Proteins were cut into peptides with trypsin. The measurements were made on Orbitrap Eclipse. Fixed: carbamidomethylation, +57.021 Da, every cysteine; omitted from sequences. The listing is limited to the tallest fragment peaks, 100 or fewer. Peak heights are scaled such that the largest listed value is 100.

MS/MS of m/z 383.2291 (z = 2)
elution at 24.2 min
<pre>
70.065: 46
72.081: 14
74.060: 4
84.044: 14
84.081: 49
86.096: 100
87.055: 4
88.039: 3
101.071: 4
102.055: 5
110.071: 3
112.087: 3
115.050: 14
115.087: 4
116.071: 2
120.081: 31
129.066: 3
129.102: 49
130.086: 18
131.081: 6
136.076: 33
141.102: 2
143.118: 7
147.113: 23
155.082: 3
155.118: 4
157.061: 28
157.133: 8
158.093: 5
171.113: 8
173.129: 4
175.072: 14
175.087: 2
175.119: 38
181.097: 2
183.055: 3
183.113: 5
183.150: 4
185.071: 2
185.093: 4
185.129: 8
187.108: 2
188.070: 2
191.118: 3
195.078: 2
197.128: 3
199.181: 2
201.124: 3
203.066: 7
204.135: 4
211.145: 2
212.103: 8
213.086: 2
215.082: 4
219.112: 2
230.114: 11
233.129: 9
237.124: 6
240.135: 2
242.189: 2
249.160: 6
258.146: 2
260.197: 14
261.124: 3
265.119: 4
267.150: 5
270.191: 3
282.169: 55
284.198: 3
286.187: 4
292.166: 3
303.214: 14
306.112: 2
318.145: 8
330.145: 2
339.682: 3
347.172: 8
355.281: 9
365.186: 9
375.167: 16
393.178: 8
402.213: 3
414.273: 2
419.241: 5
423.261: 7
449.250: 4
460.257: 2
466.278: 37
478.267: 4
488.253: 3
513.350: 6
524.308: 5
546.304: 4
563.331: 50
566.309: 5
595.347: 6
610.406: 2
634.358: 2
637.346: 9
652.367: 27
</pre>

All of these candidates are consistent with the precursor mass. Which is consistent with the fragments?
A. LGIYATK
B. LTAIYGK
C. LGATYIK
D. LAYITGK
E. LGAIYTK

LGATYIK, choice C. Matched fragment ions of the b and y series: 5 for A, 3 for B, 7 for C, 4 for D and 5 for E.

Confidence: secure
Matched peaks:
147.113 y(1)
260.197 y(2)
423.261 y(3)
524.308 y(4)
595.347 y(5)
652.367 y(6)
171.113 b(2)
129.102 y(1)-H2O
130.086 y(1)-NH3
634.358 y(6)-H2O
488.253 b(5)-H2O
143.118 a(2)
212.103 internal GAT-H2O
230.114 internal GAT
393.178 internal GATY
74.060 imm T
84.081 imm K-NH3
86.096 imm L/I
136.076 imm Y